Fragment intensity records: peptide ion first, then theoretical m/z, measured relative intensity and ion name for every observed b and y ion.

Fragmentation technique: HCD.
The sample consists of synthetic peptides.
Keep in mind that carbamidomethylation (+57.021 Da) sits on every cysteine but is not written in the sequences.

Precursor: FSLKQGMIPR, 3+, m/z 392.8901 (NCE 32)
{136.589, 30} = y2++
{175.119, 500} = y1
{235.108, 100} = b2
{272.172, 800} = y2
{385.256, 270} = y3
{415.239, 300} = y7++
{471.781, 40} = y8++
{515.297, 90} = y9++
{516.296, 140} = y4
{573.318, 850} = y5
{604.345, 20} = b5
{661.367, 60} = b6
{701.376, 1000} = y6
{792.407, 30} = b7
{829.471, 220} = y7

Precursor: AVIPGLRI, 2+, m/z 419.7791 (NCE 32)
{171.113, 240} = b2
{278.184, 320} = y5++
{284.197, 20} = b3
{401.287, 10} = y3
{458.309, 130} = y4
{555.361, 1000} = y5
{668.445, 140} = y6

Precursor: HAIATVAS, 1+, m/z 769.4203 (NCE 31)
{209.103, 1000} = b2
{322.187, 540} = b3
{393.224, 620} = b4
{494.272, 320} = b5
{593.341, 410} = b6
{664.378, 320} = b7

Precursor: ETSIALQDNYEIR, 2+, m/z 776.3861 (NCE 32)
{175.119, 120} = y1
{231.098, 70} = b2
{288.203, 160} = y2
{318.130, 120} = b3
{417.246, 60} = y3
{431.214, 30} = b4
{502.251, 50} = b5
{580.309, 40} = y4
{694.352, 300} = y5
{809.379, 390} = y6
{937.437, 760} = y7
{1050.521, 720} = y8
{1121.559, 1000} = y9
{1234.643, 110} = y10
{1321.675, 130} = y11

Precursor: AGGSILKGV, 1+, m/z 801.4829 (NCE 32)
{129.066, 11} = b2
{186.087, 44} = b3
{273.119, 494} = b4
{303.203, 1000} = y3
{386.203, 890} = b5
{416.287, 517} = y4
{499.287, 330} = b6
{529.371, 44} = y5
{616.403, 22} = y6
{627.382, 187} = b7
{673.424, 55} = y7
{684.404, 396} = b8

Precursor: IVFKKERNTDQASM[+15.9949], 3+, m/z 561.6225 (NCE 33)
{166.053, 1000} = y1
{213.160, 350} = b2
{253.085, 630} = y2
{324.122, 70} = y3
{360.228, 40} = b3
{616.343, 310} = b10++
{662.320, 40} = y11++
{680.373, 500} = b11++
{715.891, 860} = b12++
{735.854, 170} = y12++
{759.407, 480} = b13++
{785.388, 50} = y13++
{1231.679, 40} = b10

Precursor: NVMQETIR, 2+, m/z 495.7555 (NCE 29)
{175.119, 60} = y1
{214.119, 230} = b2
{345.159, 30} = b3
{389.200, 30} = y6++
{389.251, 50} = y3
{518.293, 110} = y4
{646.352, 290} = y5
{777.392, 1000} = y6
{876.461, 20} = y7

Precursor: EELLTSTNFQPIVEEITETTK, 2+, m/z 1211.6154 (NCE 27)
{259.092, 80} = b2
{349.208, 50} = y3
{372.177, 210} = b3
{478.251, 70} = y4
{485.261, 70} = b4
{579.298, 80} = y5
{586.308, 60} = b5
{692.383, 60} = y6
{821.425, 80} = y7
{888.431, 40} = b8
{950.468, 170} = y8
{1035.499, 90} = b9
{1049.536, 110} = y9
{1163.558, 70} = b10
{1259.673, 1000} = y11
{1387.731, 270} = y12
{1534.800, 170} = y13
{1648.843, 190} = y14
{1749.891, 150} = y15
{1836.923, 190} = y16
{1937.970, 110} = y17

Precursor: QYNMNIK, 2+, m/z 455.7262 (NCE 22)
{147.113, 630} = y1
{260.197, 450} = y2
{292.129, 70} = b2
{310.165, 180} = y5++
{374.240, 600} = y3
{391.697, 40} = y6++
{505.280, 460} = y4
{619.323, 1000} = y5
{764.340, 50} = b6
{782.387, 220} = y6

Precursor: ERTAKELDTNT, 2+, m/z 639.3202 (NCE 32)
{120.066, 80} = y1
{234.108, 370} = y2
{286.151, 120} = b2
{335.156, 150} = y3
{358.190, 60} = b6++
{387.199, 40} = b3
{414.732, 120} = b7++
{450.183, 30} = y4
{458.236, 280} = b4
{472.246, 410} = b8++
{522.770, 480} = b9++
{563.267, 60} = y5
{574.799, 180} = y10++
{579.791, 630} = b10++
{586.331, 370} = b5
{715.373, 520} = b6
{820.405, 60} = y7
{828.457, 400} = b7
{943.484, 1000} = b8
{992.490, 50} = y9
{1044.532, 240} = b9
{1158.575, 60} = b10

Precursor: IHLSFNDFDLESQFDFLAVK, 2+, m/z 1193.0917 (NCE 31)
{147.113, 130} = y1
{246.181, 120} = y2
{251.150, 1000} = b2
{317.218, 160} = y3
{364.234, 460} = b3
{430.302, 100} = y4
{451.266, 100} = b4
{577.371, 110} = y5
{692.398, 60} = y6
{712.378, 90} = b6
{827.405, 50} = b7
{847.396, 30} = b14++
{904.910, 50} = b15++
{974.473, 90} = b8
{1054.557, 180} = y9
{1089.500, 160} = b9
{1136.550, 90} = y19++
{1183.599, 30} = y10
{1202.584, 50} = b10
{1296.683, 100} = y11
{1331.627, 140} = b11
{1411.710, 50} = y12
{1418.659, 30} = b12
{1558.779, 120} = y13
{1673.806, 40} = y14
{1787.849, 50} = y15
{1934.917, 50} = y16

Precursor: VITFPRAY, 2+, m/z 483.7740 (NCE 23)
{182.081, 120} = y1
{213.160, 280} = b2
{253.118, 10} = y2
{314.207, 60} = b3
{377.698, 30} = y6++
{434.240, 30} = y7++
{506.272, 180} = y4
{653.341, 130} = y5
{754.388, 1000} = y6
{867.472, 40} = y7

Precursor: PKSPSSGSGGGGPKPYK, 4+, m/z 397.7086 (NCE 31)
{147.113, 560} = y1
{157.097, 160} = b3++
{226.155, 970} = b2
{249.140, 120} = b5++
{268.166, 40} = y4++
{292.656, 60} = b6++
{310.176, 270} = y2
{313.187, 290} = b3
{316.503, 100} = y10+++
{316.692, 70} = y5++
{345.203, 90} = y6++
{373.713, 230} = y7++
{393.193, 50} = b9++
{402.224, 410} = y8++
{407.229, 830} = y3
{430.735, 1000} = y9++
{474.251, 620} = y10++
{502.762, 500} = y11++
{535.324, 60} = y4
{546.278, 280} = y12++
{589.794, 70} = y13++
{591.299, 40} = b14++
{632.377, 130} = y5
{638.320, 80} = y14++
{689.398, 120} = y6
{746.420, 190} = y7
{803.441, 220} = y8
{860.462, 380} = y9
{947.495, 70} = y10

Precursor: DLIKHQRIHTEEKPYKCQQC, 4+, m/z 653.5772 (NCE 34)
{179.048, 1000} = y1
{229.118, 460} = b2
{307.107, 50} = y2
{342.202, 60} = b3
{435.166, 20} = y3
{446.262, 40} = b7++
{457.921, 20} = b11+++
{492.207, 130} = y7++
{500.935, 20} = b12+++
{543.634, 30} = b13+++
{571.333, 140} = b9++
{575.985, 20} = b14+++
{595.196, 30} = y4
{621.857, 30} = b10++
{630.339, 30} = b15+++
{668.984, 10} = y15+++
{673.037, 30} = b16+++
{686.378, 140} = b11++
{714.670, 60} = y16+++
{723.291, 50} = y5
{726.381, 30} = b17+++
{750.900, 180} = b12++
{757.369, 70} = y17+++
{769.067, 80} = b18+++
{795.063, 10} = y18+++
{811.753, 40} = b19+++
{814.947, 120} = b13++
{863.473, 10} = b14++
{886.355, 30} = y6
{891.516, 10} = b7
{945.005, 20} = b15++
{983.407, 100} = y7
{1004.600, 20} = b8
{1009.053, 10} = b16++
{1141.659, 10} = b9